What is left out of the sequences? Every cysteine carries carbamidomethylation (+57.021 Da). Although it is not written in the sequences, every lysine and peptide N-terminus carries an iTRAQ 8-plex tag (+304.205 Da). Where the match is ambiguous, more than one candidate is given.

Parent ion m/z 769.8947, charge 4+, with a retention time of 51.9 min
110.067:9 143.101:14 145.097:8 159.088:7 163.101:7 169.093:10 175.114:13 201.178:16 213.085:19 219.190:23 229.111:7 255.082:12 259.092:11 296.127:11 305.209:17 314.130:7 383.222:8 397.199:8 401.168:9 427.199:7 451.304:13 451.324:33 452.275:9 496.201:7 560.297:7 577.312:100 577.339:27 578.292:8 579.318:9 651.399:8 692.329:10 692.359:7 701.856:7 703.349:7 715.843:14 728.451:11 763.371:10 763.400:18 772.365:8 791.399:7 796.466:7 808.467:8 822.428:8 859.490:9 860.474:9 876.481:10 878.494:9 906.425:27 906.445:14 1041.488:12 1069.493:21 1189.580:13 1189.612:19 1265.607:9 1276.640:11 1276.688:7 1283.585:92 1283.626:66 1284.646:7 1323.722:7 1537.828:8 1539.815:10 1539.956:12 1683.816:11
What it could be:
1. FHSDDYVDFLASVSPDTLADPAFSR (prob. 0.99)
Modified residues: only the fixed ones; Molecular formula: C132[13C]7H202N33[15N]O45; Monoisotopic mass: 3075.4768 Da; Intensity explained: 39%; Backbone bonds with an ion: 12 of 24; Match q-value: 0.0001; Measured neutral mass: 3075.550 Da; Stretches of unproven order: H2-D4, V7-D8, A11-V13, P15-L18, P21-R25
Fragment assignments:
110.067 9 n/a
143.101 14 n/a
145.097 8 n/a
159.088 7 n/a
163.101 7 n/a
169.093 10 n/a
175.114 13 n/a
201.178 16 n/a
213.085 19 n/a
219.190 23 n/a
229.111 7 n/a
255.082 12 n/a
259.092 11 n/a
296.127 11 n/a
305.209 17 n/a
314.130 7 n/a
383.222 8 n/a
397.199 8 n/a
401.168 9 int SPDT
427.199 7 n/a
451.304 13 n/a
451.324 33 n/a
452.275 9 b1
496.201 7 n/a
560.297 7 n/a
577.312 100 y5
577.339 27 n/a
578.292 8 n/a
579.318 9 n/a
651.399 8 n/a
692.329 10 y6
692.359 7 n/a
701.856 7 n/a
703.349 7 n/a
715.843 14 b9²⁺
728.451 11 n/a
763.371 10 y7
763.400 18 a4
772.365 8 b10²⁺
791.399 7 b4
796.466 7 n/a
808.467 8 n/a
822.428 8 n/a
859.490 9 n/a
860.474 9 n/a
876.481 10 n/a
878.494 9 n/a
906.425 27 b5
906.445 14 n/a
1041.488 12 b16-H2O²⁺
1069.493 21 b6
1189.580 13 y11
1189.612 19 n/a
1265.607 9 n/a
1276.640 11 y12
1276.688 7 n/a
1283.585 92 b8
1283.626 66 n/a
1284.646 7 n/a
1323.722 7 n/a
1537.828 8 n/a
1539.815 10 n/a
1539.956 12 n/a
1683.816 11 b12-H2O

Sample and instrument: The sample under study is from Arachis hypogaea. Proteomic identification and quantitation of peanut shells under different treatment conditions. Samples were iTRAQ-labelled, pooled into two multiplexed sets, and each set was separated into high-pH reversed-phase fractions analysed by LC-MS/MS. Recorded for this sample: run type: fraction series; material: shell; extract: high-pH reversed-phase peptide fraction; itraq channels: mixed treatment conditions. Digestion enzyme: trypsin. Run on TripleTOF 5600.